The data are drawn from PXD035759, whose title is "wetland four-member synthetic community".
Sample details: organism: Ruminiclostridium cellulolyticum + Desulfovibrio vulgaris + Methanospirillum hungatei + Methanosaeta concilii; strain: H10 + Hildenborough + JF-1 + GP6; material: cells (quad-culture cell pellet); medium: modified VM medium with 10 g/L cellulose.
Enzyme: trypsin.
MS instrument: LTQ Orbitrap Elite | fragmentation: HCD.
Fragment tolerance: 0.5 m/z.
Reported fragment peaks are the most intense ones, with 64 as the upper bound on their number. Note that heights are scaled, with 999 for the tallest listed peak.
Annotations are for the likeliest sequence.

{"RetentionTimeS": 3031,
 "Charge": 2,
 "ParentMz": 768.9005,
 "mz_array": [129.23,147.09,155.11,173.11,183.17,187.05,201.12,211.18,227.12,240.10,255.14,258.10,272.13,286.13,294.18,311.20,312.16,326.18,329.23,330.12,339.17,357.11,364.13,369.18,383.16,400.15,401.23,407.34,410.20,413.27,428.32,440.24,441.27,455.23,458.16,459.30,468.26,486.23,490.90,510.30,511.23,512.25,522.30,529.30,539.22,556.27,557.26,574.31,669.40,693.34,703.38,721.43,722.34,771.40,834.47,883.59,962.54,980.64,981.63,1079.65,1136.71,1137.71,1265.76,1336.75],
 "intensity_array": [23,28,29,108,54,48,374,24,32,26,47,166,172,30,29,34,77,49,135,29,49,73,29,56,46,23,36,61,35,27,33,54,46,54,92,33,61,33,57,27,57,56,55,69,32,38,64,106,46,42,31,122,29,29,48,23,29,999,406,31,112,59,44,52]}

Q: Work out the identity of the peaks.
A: y1 +K (147.09), y3 +FI (407.34), y4 +D (522.30), y5 +F (669.40), y7 +IT (883.59), y8 +P (980.64), y8^2 (490.90), y9 +V (1079.65), y10 +G (1136.71), y11 +E (1265.76), y12 +A (1336.75), b2 +AE (201.12), b3 +A (272.13), b4 +E (401.23), b5 +G (458.16), b6 +V (557.26), y8-H2O (962.54), b2-H2O (183.17), b4-H2O (383.16), b5-H2O (440.24), b6-H2O (539.22), a2 (173.11), a6 (529.30), b5 iso1 (459.30), y8 iso1 (981.63), y10 iso1 (1137.71)

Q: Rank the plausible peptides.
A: AEAEGVPITFDFIK
Posterior probability: 0.99